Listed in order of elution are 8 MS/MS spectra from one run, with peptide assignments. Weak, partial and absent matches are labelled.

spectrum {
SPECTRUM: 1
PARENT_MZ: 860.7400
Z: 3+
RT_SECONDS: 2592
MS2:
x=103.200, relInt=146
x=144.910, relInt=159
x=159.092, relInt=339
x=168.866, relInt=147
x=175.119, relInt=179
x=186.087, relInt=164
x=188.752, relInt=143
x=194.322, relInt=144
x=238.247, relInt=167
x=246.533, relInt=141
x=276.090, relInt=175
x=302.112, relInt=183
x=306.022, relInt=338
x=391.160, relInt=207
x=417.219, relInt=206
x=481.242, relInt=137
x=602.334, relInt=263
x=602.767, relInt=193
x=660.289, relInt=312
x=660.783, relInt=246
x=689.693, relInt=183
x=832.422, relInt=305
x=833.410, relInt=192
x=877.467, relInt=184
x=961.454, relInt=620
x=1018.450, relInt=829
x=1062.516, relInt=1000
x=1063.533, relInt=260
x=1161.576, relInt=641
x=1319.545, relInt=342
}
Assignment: RPDFSETGQWDVVTETEGKQNR selected as M+1, 90%
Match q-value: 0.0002; Measured neutral mass: 2579.198 Da (M+1 peak)
Fragment matches: 175.119 is y(1); 417.219 is y(3); 602.334 is y(5); 832.422 is y(7); 961.454 is y(8); 481.242 is y(8)^2; 1062.516 is y(9); 1161.576 is y(10); 1018.450 is b(9); 602.767 is b(10)^2; 1319.545 is b(11); 660.289 is b(11)^2; 186.087 is internal-GQ; 302.112 is internal-WD; 159.092 is Imm-W

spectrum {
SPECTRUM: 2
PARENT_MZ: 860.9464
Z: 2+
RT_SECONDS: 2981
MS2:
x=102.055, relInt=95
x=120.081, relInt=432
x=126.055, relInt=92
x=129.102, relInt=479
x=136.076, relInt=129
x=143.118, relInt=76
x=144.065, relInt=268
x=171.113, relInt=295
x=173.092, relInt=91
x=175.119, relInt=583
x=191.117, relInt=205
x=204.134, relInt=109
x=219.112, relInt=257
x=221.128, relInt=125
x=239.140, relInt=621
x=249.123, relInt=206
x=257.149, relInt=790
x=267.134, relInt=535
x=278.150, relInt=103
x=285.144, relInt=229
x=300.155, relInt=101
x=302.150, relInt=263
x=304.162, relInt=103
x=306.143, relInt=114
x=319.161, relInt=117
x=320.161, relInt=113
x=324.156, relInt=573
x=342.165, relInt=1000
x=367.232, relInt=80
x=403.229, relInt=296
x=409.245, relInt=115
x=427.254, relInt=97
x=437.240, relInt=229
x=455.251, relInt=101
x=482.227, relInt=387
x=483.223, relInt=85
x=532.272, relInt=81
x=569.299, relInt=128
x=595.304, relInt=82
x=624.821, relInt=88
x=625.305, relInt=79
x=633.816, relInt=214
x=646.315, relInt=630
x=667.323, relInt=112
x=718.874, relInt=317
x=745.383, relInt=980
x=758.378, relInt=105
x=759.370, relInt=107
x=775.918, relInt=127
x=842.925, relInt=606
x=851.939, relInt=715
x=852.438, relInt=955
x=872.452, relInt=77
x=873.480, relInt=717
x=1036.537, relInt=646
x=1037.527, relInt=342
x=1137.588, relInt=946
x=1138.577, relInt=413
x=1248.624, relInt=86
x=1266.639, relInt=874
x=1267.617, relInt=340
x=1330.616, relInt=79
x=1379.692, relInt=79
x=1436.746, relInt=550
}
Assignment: (ac)-ELGLETYKVNEVER, 70%
Measured neutral mass: 1719.878 Da
Fragment matches: 175.119 is y(1); 304.162 is y(2); 403.229 is y(3); 532.272 is y(4); 646.315 is y(5); 745.383 is y(6); 873.480 is y(7); 437.240 is y(7)^2; 1036.537 is y(8); 1137.588 is y(9); 569.299 is y(9)^2; 1266.639 is y(10); 633.816 is y(10)^2; 1379.692 is y(11); 1436.746 is y(12); 718.874 is y(12)^2; 285.144 is b(2); 342.165 is b(3); 455.251 is b(4); 595.304 is b(10)^2; 1248.624 is y(10)-18; 624.821 is y(10)-18^2; 625.305 is y(10)-17^2; 267.134 is b(2)-18; 324.156 is b(3)-18; 667.323 is b(6)-18; 144.065 is a(1); 257.149 is a(2); 427.254 is a(4); 851.939 is precursor-18^2; 852.438 is precursor-17^2; 143.118 is internal-LG-28; 171.113 is internal-LG; 300.155 is internal-GLE; 102.055 is Imm-E; 136.076 is Imm-Y

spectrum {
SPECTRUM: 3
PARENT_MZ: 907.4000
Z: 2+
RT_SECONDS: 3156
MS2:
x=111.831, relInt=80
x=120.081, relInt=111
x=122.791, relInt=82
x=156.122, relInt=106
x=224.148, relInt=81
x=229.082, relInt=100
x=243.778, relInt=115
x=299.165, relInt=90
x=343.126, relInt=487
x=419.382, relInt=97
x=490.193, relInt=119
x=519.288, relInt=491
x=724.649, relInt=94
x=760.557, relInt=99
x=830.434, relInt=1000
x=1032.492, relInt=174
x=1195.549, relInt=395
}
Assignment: (ac)-ADNFEYSDPVDGSISR, 40%
Measured neutral mass: 1812.785 Da
Fragment matches: 519.288 is y(5); 830.434 is y(8); 1032.492 is y(10); 1195.549 is y(11); 229.082 is b(2); 343.126 is b(3); 490.193 is b(4); 120.081 is Imm-F

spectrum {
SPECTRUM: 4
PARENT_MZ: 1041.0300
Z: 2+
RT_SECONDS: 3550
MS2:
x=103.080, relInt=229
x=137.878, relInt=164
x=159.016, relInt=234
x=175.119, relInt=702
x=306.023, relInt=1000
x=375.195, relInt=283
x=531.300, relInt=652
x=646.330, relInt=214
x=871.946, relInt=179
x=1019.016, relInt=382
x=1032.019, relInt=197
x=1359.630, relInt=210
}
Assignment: GFTTAILTNTWLDDRAER selected as M+1, 60%
Measured neutral mass: 2080.045 Da (M+1 peak)
Fragment matches: 175.119 is y(1); 375.195 is y(3); 531.300 is y(4); 646.330 is y(5); 1359.630 is y(11)-17; 1032.019 is precursor-17^2

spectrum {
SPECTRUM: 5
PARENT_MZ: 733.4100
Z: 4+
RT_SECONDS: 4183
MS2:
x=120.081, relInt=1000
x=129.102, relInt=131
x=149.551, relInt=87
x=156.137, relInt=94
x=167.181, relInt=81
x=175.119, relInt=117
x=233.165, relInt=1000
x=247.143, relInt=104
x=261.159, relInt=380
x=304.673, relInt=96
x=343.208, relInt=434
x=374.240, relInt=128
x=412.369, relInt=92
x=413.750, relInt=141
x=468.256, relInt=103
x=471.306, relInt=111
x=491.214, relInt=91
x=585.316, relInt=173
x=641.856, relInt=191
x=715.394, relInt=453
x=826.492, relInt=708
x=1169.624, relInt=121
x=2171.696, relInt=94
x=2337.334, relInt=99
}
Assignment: FLLDTLKASPSEVVFLDDIGANLKPAR selected as M+1, 90%
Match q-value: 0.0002; Measured neutral mass: 2929.611 Da (M+1 peak)
Fragment matches: 175.119 is y(1); 343.208 is y(3); 471.306 is y(4); 826.492 is y(8); 413.750 is y(8)^2; 1169.624 is y(11); 585.316 is y(11)^2; 641.856 is y(12)^2; 715.394 is y(13)^2; 261.159 is b(2); 374.240 is b(3); 233.165 is a(2); 247.143 is internal-VF; 491.214 is internal-FLDD; 120.081 is Imm-F

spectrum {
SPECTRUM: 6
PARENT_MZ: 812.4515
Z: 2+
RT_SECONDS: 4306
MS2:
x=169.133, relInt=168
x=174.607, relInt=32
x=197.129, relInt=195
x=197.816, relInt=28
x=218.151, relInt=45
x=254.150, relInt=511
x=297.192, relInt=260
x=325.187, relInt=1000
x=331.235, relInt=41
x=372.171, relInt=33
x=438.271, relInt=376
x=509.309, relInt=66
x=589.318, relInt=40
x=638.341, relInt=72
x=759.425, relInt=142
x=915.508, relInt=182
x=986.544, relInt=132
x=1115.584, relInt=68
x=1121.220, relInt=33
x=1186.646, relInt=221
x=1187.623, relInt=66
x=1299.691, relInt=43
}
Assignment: (+26)-VAGALAEAGVGLEEIAK, 90%
Mass error: +0.3 ppm; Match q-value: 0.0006; Measured neutral mass: 1622.888 Da
Fragment matches: 218.151 is y(2); 331.235 is y(3); 589.318 is y(5); 759.425 is y(7); 915.508 is y(9); 986.544 is y(10); 1115.584 is y(11); 1186.646 is y(12); 1299.691 is y(13); 197.129 is b(2); 254.150 is b(3); 325.187 is b(4); 438.271 is b(5); 509.309 is b(6); 638.341 is b(7); 169.133 is a(2); 297.192 is a(4)

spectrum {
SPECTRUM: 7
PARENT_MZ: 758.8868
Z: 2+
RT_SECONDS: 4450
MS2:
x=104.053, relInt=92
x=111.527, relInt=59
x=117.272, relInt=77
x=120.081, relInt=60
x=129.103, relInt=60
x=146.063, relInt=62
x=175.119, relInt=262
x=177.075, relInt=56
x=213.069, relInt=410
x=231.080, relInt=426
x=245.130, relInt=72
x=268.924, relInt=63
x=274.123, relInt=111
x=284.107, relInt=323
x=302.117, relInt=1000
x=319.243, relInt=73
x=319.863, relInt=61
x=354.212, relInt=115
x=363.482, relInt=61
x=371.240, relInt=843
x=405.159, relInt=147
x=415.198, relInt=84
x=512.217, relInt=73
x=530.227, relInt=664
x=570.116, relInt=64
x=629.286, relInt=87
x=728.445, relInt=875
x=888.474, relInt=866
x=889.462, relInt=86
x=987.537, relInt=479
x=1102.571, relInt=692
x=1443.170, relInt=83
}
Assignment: (ac)-MGALDVC(cam)PFIPVR, 75%
Measured neutral mass: 1515.759 Da
Fragment matches: 175.119 is y(1); 371.240 is y(3); 728.445 is y(6); 888.474 is y(7); 987.537 is y(8); 1102.571 is y(9); 231.080 is b(2); 302.117 is b(3); 415.198 is b(4); 530.227 is b(5); 354.212 is y(3)-17; 213.069 is b(2)-18; 284.107 is b(3)-18; 512.217 is b(5)-18; 146.063 is a(1); 274.123 is a(3); 245.130 is internal-PF; 405.159 is internal-C(cam)PF; 104.053 is Imm-M; 120.081 is Imm-F

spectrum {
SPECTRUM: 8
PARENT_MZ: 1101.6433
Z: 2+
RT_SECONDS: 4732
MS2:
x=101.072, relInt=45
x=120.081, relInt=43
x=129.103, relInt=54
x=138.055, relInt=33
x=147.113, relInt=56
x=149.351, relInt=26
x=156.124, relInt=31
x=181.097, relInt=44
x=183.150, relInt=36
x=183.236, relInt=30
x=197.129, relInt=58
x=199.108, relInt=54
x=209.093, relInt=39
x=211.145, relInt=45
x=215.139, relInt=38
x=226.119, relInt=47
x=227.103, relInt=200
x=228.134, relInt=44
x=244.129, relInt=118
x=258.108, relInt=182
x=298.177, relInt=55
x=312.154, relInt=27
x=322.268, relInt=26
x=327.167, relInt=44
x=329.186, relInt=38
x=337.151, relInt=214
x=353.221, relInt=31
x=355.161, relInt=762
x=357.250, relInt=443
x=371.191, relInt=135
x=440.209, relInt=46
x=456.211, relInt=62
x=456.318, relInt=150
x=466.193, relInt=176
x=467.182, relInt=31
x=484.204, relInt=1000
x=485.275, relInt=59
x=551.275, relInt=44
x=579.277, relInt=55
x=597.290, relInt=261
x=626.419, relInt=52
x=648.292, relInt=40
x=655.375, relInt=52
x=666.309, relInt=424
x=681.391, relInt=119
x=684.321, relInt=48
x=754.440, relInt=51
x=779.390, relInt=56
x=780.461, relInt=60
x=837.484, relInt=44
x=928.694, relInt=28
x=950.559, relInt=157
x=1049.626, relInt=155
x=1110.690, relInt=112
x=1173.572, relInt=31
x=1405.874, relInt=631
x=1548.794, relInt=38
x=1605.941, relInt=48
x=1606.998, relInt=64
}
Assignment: (+26)-EAQELSLPVVGSQLVGLVPLK, 90%
Mass error: +2.2 ppm; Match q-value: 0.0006; Measured neutral mass: 2201.272 Da
Fragment matches: 147.113 is y(1); 357.250 is y(3); 456.318 is y(4); 626.419 is y(6); 1110.690 is y(11); 1405.874 is y(14); 227.103 is b(2); 355.161 is b(3); 484.204 is b(4); 597.290 is b(5); 684.321 is b(6); 129.103 is y(1)-18; 209.093 is b(2)-18; 337.151 is b(3)-18; 466.193 is b(4)-18; 467.182 is b(4)-17; 579.277 is b(5)-18; 666.309 is b(6)-18; 779.390 is b(7)-18; 199.108 is a(2); 327.167 is a(3); 456.211 is a(4); 183.150 is internal-LP-28; 197.129 is internal-PV; 211.145 is internal-LP; 226.119 is internal-VGS-18; 244.129 is internal-VGS; 258.108 is internal-QE; 298.177 is internal-SLP; 353.221 is internal-PVVG; 371.191 is internal-QEL; 101.072 is Imm-Q

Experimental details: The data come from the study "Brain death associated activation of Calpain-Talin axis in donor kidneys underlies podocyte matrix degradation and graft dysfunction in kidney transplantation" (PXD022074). Sample source (organism): Homo sapiens. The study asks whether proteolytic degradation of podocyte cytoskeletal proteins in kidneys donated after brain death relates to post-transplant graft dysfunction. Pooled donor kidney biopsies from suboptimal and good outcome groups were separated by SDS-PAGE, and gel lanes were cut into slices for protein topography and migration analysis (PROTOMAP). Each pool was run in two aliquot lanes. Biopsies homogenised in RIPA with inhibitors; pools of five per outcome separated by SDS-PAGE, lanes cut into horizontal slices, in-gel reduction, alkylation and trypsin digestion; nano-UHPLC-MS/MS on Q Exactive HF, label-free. Digestion enzyme: trypsin. Data acquired on Q Exactive HF.